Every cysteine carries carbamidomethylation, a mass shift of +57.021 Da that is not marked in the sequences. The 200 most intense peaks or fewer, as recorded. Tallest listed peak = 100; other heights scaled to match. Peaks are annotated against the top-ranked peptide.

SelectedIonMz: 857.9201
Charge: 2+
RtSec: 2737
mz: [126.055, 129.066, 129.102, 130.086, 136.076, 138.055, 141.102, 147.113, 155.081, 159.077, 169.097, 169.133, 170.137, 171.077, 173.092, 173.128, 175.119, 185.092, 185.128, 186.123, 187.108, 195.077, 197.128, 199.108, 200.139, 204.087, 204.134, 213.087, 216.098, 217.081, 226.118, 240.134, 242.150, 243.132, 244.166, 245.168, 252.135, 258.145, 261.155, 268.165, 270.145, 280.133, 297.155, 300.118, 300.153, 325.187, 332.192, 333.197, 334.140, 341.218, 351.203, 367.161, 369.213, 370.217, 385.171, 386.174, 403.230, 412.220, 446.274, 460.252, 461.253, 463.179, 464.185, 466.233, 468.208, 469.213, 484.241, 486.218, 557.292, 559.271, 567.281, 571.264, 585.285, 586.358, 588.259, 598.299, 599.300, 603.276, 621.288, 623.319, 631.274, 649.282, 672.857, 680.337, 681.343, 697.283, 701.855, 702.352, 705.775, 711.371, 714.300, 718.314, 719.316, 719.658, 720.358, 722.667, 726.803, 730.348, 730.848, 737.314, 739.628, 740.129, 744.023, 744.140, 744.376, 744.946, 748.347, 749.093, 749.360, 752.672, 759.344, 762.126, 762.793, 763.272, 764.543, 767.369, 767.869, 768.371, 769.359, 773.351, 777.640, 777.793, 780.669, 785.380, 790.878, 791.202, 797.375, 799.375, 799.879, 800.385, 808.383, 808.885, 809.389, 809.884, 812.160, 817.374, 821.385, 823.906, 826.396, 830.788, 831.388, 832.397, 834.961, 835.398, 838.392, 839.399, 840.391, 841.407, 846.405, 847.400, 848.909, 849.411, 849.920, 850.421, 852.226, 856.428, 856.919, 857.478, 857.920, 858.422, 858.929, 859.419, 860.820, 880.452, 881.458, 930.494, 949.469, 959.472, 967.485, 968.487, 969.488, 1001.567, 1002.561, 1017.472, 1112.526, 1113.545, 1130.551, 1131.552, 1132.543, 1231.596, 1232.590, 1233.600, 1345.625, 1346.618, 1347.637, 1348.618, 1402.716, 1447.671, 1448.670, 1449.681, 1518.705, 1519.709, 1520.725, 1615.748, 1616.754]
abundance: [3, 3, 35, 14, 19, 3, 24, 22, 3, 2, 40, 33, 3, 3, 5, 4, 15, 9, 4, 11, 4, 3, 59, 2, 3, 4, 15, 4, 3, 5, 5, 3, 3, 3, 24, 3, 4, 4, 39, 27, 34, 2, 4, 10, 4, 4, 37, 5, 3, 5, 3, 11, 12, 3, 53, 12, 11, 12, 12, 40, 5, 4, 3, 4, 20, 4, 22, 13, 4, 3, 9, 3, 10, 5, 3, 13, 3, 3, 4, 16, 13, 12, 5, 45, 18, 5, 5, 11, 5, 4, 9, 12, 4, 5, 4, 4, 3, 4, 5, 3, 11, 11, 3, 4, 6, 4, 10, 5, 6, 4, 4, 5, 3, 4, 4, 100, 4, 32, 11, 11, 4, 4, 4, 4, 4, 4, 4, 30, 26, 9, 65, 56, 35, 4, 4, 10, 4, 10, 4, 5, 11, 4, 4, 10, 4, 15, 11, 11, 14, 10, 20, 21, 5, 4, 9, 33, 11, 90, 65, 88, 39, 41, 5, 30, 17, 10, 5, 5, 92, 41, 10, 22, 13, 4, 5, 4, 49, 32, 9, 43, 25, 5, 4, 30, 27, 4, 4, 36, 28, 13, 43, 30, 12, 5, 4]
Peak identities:
  147.113 y1
  204.134 y2
  261.155 y3
  332.192 y4
  403.230 y5
  460.252 y6
  623.319 y7
  680.337 y8
  767.369 y9
  880.452 y10
  967.485 y11
  1130.551 y12
  1231.596 y13
  1346.618 y14
  1447.671 y15
  1518.705 y16
  1615.748 y17
  808.383 y17^2
  197.128 b2
  268.165 b3
  369.213 b4
  484.241 b5
  585.285 b6
  748.347 b7
  129.102 y1-18
  130.086 y1-17
  186.123 y2-18
  187.108 y2-17
  749.360 y9-18
  949.469 y11-18
  799.375 y17-18^2
  351.203 b4-18
  466.233 b5-18
  567.281 b6-18
  730.348 b7-18
  817.374 b8-18
  169.133 a2
  341.218 a4
  557.292 a6
  720.358 a7
  848.909 p-18^2
  857.920 p^2
  129.066 internal GA
  141.102 internal PA-28
  155.081 internal AT-18
  169.097 internal PA
  173.092 internal AT
  217.081 internal TD
  240.134 internal ISG-18
  252.135 internal PAT-18
  258.145 internal ISG
  270.145 internal PAT
  385.171 internal PATD
  486.218 internal PATDT
  649.282 internal PATDTY
  136.076 imm Y
  170.137 a2 13C
  333.197 y4 13C
  370.217 b4 13C
  386.174 internal PATD 13C
  461.253 y6 13C
  681.343 y8 13C
  768.371 y9 13C
  799.879 y17-18^2 13C
  800.385 y17-18^2 13C2
  808.885 y17^2 13C
  809.389 y17^2 13C2
  809.884 y17^2 13C3
  849.411 p-18^2 13C
  849.920 p-18^2 13C2
  850.421 p-18^2 13C3
  858.422 p^2 13C
  858.929 p^2 13C2
  881.458 y10 13C
  968.487 y11 13C
  969.488 y11 13C2
  1131.552 y12 13C
  1232.590 y13 13C
  1233.600 y13 13C2
  1448.670 y15 13C
  1449.681 y15 13C2
  1519.709 y16 13C
  1520.725 y16 13C2
  1616.754 y17 13C
Hits:
1) VPATDTYSISGYGAAGGK [0.99]
Precursor error: +2.7 ppm
Intensity explained: 69%
Cleavages seen: 17 of 17
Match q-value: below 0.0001
Probably mixed in: SPDSNNVASSAVGTALPK (2+), giving b2 185.092, y2 244.166, b3 300.118, y6 586.358, b7 714.300, y11 1001.567

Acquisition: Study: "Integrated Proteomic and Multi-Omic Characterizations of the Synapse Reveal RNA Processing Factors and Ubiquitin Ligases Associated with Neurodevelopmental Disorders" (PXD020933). Species in the dataset: Homo sapiens and Mus musculus. Experimental condition: strain: hiPSC-derived induced neurons; material: induced neurons; time: 3 weeks; extract: postsynaptic density fraction. Digestion: trypsin. Instrument: Q Exactive (fragmentation by HCD).